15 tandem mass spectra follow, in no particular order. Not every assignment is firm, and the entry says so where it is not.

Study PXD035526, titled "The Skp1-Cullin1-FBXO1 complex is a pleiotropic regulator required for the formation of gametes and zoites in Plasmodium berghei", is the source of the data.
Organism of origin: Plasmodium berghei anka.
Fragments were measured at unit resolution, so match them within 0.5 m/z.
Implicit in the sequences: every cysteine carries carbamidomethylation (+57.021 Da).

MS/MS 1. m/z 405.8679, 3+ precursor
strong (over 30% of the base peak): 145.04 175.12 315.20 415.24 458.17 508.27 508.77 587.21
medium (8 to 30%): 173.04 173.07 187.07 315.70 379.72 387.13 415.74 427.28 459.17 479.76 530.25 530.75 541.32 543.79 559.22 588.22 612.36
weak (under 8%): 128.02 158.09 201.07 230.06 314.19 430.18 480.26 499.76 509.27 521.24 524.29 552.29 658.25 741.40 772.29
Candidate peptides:
1) IY(ph)SNQKNIR - 55%
2) IYS(ph)NQKNIR - 40%
The fragments leave the site open.
Observed mass: 1214.582 Da
Fragment annotation (best match): y1 175.12 | y4 530.25 | y6^2 387.13 | b8^2 521.24 | y5 658.25 | y1-NH3 158.09 | y6 772.29 | y7^2 430.18

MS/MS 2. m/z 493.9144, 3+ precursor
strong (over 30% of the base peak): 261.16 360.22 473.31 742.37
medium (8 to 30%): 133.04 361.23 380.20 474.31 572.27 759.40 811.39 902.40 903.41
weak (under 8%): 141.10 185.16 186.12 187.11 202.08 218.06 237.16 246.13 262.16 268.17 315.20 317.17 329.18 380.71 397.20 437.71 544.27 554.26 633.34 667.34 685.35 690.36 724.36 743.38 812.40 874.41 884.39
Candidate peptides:
1) VSKSAVLGGYQY(ph)K - 50%
2) VSKSAVLGGY(ph)QYK - 45%
The fragments leave the site open.
Observed mass: 1478.721 Da
Fragment annotation (best match): b5 473.31 | b8 742.37 | b6 572.27 | b5 iso1 474.31 | b8 iso1 743.38 | b7 685.35 | b6-H2O 554.26 | b2 187.11 | b8-H2O 724.36 | b5^2 237.16 | b3 315.20

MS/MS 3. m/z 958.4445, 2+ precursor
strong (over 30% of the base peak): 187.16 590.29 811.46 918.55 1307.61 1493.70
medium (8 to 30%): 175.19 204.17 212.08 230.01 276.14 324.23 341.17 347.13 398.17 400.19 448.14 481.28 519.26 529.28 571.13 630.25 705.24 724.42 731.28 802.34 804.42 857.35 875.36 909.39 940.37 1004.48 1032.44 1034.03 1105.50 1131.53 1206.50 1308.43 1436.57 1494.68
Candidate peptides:
1) T(ph)LKGETTTEAVDAATAEK - 40%
2) TLKGETT(ph)TEAVDAATAEK - 20%
3) TLKGET(ph)TTEAVDAATAEK - 20%
4) TLKGETTT(ph)EAVDAATAEK - 20%
The fragments leave the site open.
Observed mass: 1914.874 Da
Fragment annotation (best match): y16^2 or b7 811.46 | y15 1493.70 | y13 1307.61 | y6 590.29 | y12 1206.50 | y11 1105.50 | y15 iso1 1494.68 | y7 705.24 | y9 875.36 | precursor-H3PO4^2 909.39 | y4 448.14 | y10 1004.48 | y8 804.42 | y5 519.26 | y14 1436.57 | y3 347.13 | y16-H2O^2 802.34 | y2 276.14 | y13 iso1 1308.43 | y9-H2O 857.35

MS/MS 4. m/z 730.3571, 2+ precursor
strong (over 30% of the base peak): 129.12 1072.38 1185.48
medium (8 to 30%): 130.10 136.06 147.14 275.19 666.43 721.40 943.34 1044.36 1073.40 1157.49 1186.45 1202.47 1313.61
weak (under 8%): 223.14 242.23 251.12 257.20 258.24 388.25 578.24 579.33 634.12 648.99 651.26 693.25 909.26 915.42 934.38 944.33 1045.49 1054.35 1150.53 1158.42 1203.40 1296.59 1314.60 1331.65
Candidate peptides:
1) QLT(ph)EEN(deam)IYLKK - 45%
2) QLTEEN(deam)IY(ph)LKK - 25%
3) Q(deam)LT(ph)EENIYLKK - 25%
The fragments leave the site open.
Observed mass: 1458.700 Da
Fragment annotation (best match): b8 1072.38 | y1-H2O 129.12 | b9 1185.48 | b8 iso1 1073.40 | b10 1313.61 | y1 147.14 | a8 1044.36 | a9 1157.49 | y2 275.19 | Imm-Y 136.06 | b9 iso1 1186.45 | y10^2 666.43 | precursor-H2O^2 721.40 | y3 388.25 | y2-H2O 257.20 | b2 242.23 | y10 1331.65 | b7 909.26 | b10-NH3 1296.59 | b8-H2O 1054.35

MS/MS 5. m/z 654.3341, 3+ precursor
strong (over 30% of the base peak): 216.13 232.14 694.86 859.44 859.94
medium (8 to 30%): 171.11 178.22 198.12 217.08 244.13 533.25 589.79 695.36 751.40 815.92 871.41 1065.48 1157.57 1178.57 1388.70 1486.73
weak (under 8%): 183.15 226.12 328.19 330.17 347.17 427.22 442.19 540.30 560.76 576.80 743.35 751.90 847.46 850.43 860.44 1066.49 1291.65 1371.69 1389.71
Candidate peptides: unidentified
Observed mass: 1959.980 Da

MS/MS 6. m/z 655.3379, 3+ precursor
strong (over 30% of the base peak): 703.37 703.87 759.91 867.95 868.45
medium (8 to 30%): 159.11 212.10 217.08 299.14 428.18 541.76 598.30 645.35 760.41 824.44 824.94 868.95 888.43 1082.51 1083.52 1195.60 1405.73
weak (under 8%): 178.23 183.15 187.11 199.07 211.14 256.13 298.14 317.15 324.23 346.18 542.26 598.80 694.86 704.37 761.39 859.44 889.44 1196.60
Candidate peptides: no reliable match
Observed mass: 1962.992 Da

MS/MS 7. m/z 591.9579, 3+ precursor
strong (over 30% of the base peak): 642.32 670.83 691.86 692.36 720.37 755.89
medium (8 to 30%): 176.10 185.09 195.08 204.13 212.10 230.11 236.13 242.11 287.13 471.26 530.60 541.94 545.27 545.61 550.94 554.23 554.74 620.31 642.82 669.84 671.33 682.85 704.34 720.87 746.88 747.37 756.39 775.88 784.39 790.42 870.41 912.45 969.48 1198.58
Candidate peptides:
1) DNNPISN(deam)NVIHS(ph)IKK - 55%
2) DNNPISNN(deam)VIHS(ph)IKK - 20%
3) DNN(deam)PISNNVIHS(ph)IKK - 10%
4) something else - 15%
The fragments leave the site open.
Observed mass: 1772.852 Da
Fragment annotation (best match): y5 692.36 | b2 230.11 | b7 756.39 | b10^2 541.94 | b9 969.48 | b5 554.23 | b2-H2O 212.10 | b8 870.41

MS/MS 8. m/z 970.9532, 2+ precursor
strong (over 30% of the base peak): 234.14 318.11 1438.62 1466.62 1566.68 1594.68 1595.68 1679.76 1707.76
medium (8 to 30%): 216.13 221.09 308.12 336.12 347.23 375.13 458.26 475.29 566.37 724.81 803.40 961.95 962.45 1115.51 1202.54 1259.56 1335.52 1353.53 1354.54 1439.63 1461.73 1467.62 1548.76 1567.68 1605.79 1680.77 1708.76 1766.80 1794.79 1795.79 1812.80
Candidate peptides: none found
Observed mass: 1939.892 Da

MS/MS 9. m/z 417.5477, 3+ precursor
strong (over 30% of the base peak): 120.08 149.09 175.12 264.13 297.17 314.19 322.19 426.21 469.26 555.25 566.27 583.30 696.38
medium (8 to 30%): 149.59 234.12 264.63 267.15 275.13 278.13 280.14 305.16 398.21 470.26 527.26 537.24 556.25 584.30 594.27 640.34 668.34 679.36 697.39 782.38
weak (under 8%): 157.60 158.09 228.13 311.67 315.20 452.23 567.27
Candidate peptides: not identified
Observed mass: 1249.621 Da

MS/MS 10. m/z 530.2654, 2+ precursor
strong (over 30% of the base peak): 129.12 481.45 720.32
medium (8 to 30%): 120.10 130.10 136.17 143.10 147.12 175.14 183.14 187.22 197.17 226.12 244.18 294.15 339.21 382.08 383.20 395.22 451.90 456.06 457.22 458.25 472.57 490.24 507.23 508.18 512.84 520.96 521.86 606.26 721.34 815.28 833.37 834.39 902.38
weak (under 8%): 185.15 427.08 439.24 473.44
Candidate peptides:
1) KLNT(ph)QTFK - 85%
2) KLNTQT(ph)FK - 10%
The fragments leave the site open.
Molecular formula: C44H75N12O16P; Explained intensity: 51%; Observed mass: 1058.516 Da
Fragment annotation (best match): y1-H2O 129.12 | precursor-H3PO4^2 481.45 | y6-H3PO4 720.32 | y1 147.12 | y7-H3PO4 833.37 | Imm-F 120.10 | y5-H3PO4 606.26 | y2 294.15 | y6-H3PO4 iso1 721.34 | y3 395.22 | b3-NH3 339.21 | y7-H3PO4 iso1 834.39 | b4-H3PO4 439.24

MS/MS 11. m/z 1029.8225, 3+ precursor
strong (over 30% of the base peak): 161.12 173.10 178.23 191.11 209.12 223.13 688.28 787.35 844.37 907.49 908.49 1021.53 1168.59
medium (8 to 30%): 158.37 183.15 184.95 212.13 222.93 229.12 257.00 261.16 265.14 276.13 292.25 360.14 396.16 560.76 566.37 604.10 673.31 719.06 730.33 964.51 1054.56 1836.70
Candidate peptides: no peptide assigned
Observed mass: 3086.446 Da

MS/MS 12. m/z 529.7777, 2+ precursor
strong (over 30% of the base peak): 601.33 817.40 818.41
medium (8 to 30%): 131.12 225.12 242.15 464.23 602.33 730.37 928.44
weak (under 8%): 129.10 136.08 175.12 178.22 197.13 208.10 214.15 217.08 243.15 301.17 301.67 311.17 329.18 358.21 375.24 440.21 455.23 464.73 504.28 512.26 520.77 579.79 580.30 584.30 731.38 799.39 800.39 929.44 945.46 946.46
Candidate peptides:
1) IKTNY(ph)ALR - 95%
Molecular formula: C44H76N13O15P; Explained intensity: 62%; Observed mass: 1057.541 Da
Fragment annotation: y6 817.40 | y6 iso1 818.41 | b2 242.15 | b2-NH3 225.12 | y7-NH3 928.44 | y7-H2O^2 464.23 | y7 945.46 | y7-NH3 iso1 929.44 | y1 175.12 | y6-H2O 799.39 | y4-H2O 584.30 | y7 iso1 946.46 | b4-NH3 440.21 | a2 214.15

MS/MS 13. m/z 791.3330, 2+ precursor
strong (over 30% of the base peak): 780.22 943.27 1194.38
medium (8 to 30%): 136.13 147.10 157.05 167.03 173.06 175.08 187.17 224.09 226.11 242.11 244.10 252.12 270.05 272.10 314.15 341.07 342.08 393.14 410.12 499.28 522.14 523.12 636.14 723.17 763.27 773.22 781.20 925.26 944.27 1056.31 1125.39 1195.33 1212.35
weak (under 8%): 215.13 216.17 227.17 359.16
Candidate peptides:
1) DGVSS(ph)IYGSNEAFR - 90%
2) DGVS(ph)SIYGSNEAFR - 5%
The fragments leave the site open.
Molecular formula: C64H97N18O27P; Explained intensity: 64%; Observed mass: 1580.651 Da
Fragment annotation (best match): y8 943.27 | y7 780.22 | Imm-Y 136.13 | y8 iso1 944.27 | y11-H3PO4 1212.35 | y10-H3PO4 1125.39 | a3 244.10 | y3 393.14 | y1 175.08 | y7 iso1 781.20 | y9 1056.31 | b3 272.10 | y6 723.17 | b2 173.06 | y8-H2O 925.26 | y7-NH3 763.27 | y5 636.14 | y1-H2O 157.05 | y4 522.14 | b4-H2O 341.07 | b4 359.16

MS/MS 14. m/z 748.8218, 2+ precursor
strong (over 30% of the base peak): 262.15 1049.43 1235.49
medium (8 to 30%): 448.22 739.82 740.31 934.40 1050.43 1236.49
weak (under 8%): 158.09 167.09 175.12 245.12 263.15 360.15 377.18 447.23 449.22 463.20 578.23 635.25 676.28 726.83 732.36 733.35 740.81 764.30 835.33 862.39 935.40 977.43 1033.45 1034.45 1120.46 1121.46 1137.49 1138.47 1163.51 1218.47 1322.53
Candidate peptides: no confident match
Observed mass: 1495.629 Da

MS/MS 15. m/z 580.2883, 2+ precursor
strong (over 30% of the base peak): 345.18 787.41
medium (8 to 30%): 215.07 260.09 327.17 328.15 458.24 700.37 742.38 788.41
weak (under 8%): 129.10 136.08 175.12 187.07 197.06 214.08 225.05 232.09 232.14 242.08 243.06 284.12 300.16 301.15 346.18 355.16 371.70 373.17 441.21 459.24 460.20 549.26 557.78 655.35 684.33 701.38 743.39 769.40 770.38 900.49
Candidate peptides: unknown
Observed mass: 1158.562 Da